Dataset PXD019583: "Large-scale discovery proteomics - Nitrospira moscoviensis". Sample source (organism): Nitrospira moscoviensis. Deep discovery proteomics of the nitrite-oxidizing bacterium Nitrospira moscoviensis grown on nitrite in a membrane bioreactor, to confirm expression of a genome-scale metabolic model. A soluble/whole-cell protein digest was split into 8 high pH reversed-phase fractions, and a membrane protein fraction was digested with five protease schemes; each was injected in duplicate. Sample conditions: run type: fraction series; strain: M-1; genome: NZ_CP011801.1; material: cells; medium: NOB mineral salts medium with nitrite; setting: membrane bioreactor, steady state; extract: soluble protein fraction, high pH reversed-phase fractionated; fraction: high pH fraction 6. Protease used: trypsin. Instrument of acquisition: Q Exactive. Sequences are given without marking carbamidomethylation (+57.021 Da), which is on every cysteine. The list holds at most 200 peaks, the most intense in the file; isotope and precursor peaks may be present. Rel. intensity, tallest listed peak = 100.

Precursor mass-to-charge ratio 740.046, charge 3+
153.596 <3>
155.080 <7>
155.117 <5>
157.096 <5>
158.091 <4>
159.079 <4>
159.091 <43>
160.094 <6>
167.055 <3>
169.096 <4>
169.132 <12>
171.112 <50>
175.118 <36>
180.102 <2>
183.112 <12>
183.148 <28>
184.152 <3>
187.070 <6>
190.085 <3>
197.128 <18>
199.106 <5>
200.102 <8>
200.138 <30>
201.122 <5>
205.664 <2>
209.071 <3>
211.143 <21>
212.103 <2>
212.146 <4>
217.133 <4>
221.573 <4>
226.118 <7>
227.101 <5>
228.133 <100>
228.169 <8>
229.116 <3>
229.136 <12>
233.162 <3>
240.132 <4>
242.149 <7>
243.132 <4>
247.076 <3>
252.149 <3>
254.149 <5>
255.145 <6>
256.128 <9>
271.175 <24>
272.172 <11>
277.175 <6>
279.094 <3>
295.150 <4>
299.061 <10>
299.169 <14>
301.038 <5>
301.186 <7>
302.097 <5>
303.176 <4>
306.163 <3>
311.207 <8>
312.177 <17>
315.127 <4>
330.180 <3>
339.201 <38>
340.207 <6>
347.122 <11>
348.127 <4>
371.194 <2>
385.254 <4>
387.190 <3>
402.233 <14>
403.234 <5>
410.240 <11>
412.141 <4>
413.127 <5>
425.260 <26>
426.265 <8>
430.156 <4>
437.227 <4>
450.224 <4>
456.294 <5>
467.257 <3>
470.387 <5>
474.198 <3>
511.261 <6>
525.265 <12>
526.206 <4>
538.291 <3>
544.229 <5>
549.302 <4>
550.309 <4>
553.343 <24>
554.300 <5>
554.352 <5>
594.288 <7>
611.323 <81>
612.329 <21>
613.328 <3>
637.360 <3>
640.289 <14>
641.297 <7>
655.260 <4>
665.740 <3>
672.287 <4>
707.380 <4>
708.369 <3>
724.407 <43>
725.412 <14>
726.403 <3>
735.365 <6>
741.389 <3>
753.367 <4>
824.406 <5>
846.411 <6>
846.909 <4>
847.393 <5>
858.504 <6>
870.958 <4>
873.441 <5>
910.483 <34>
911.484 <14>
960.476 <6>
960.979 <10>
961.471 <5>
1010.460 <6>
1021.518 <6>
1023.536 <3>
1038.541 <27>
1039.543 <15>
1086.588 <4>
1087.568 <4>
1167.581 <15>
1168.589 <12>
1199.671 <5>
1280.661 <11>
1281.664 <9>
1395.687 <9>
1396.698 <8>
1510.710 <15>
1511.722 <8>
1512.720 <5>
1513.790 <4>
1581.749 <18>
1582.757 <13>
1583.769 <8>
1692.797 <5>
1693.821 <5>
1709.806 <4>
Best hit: AVGAPLQADDLEQWIGELHR
Probability: 99%
Molecular formula: C98H152N28O31
Calculated mass: 2217.1178 Da
Explained intensity: 72%
Bonds covered: 17 of 19
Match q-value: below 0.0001
From protein: Putative polysaccharide biosynthesis protein EpsC (epsC, A0A0K2GFY8)
Position in protein: 584-603
Taxon: Nitrospira moscoviensis
Residues the ladder does not order: A1-V2, P5-L6
Fragment ions: {"157.096": "int VG", "158.091": "y1-NH3", "159.091": "Imm-W", "160.094": "Imm-W iso1", "169.096": "int AP", "171.112": "b2", "175.118": "y1", "183.148": "int PL-CO", "184.152": "int PL-CO iso1", "187.070": "int AD", "200.102": "int QA", "200.138": "a3", "201.122": "int DL-CO", "211.143": "int PL", "212.146": "int PL iso1", "226.118": "int GAP", "228.133": "b3", "229.116": "int DL", "229.136": "b3 iso1", "242.149": "int LQ", "243.132": "int LE", "271.175": "a4", "295.150": "y2-NH3", "299.169": "b4", "302.097": "int ADD", "306.163": "y5²⁺", "312.177": "y2", "315.127": "int QAD", "339.201": "int PLQ", "340.207": "int PLQ iso1", "410.240": "int APLQ", "425.260": "y3", "426.265": "y3 iso1", "430.156": "int QADD", "511.261": "y8-NH3²⁺", "525.265": "int PLQAD", "554.300": "y4", "594.288": "y5-NH3", "611.323": "y5", "612.329": "y5 iso1", "613.328": "y5 iso2", "637.360": "b7", "640.289": "int PLQADD", "641.297": "int PLQADD iso1", "707.380": "y6-NH3", "724.407": "y6", "725.412": "y6 iso1", "846.411": "y14-H2O²⁺", "846.909": "y14-H2O²⁺ iso1", "910.483": "y7", "911.484": "y7 iso1", "960.476": "y16²⁺", "960.979": "y16²⁺ iso1", "1021.518": "y8-NH3", "1038.541": "y8", "1039.543": "y8 iso1", "1167.581": "y9", "1168.589": "y9 iso1", "1280.661": "y10", "1281.664": "y10 iso1", "1395.687": "y11", "1396.698": "y11 iso1", "1510.710": "y12", "1511.722": "y12 iso1", "1512.720": "y12 iso2", "1581.749": "y13", "1582.757": "y13 iso1", "1583.769": "y13 iso2", "1692.797": "y14-NH3", "1709.806": "y14"}